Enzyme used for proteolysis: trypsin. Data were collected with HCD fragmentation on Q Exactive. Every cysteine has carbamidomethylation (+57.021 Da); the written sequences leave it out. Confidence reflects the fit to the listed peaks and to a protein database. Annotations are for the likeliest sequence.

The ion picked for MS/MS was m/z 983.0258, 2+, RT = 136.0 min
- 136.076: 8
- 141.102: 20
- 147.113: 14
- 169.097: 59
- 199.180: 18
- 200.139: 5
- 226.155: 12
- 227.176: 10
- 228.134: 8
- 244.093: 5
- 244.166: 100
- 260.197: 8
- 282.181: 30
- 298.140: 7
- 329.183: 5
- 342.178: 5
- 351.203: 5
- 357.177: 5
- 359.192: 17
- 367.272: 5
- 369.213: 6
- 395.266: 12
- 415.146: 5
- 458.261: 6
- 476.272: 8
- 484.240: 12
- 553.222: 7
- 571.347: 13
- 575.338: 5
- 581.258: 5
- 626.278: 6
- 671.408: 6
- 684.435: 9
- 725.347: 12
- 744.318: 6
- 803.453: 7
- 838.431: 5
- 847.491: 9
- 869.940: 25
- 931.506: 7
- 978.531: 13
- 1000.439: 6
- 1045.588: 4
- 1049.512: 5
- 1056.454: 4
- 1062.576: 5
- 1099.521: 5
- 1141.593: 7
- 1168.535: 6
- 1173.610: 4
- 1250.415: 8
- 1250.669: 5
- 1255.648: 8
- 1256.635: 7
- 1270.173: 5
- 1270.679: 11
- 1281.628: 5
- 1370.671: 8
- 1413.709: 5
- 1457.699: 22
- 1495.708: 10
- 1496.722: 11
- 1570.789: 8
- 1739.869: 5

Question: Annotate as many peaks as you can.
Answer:
y1	147.11
y2	244.17
y3	359.19
y4	458.26
y5	571.35
y6	684.44
y7	847.49
y8	978.53
y9	1141.59
y10	1255.65
y11	1370.67
y12	1457.70
y13	1570.79
y15(2+)	869.94
b2	227.18
b4	395.27
b11	1281.63
y2-18	226.16
a2	199.18
a4	367.27
internal PA-28	141.10
internal PA	169.10
internal LPA	282.18
internal PALS	369.21
internal PALSD	484.24
imm. Y	136.08

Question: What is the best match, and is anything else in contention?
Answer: LLPALSDNYMYLLVDPK (prob. 0.99)

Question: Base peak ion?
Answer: The ion y2 accounts for m/z 244.166: the last 2 residues (PK), charge 1+.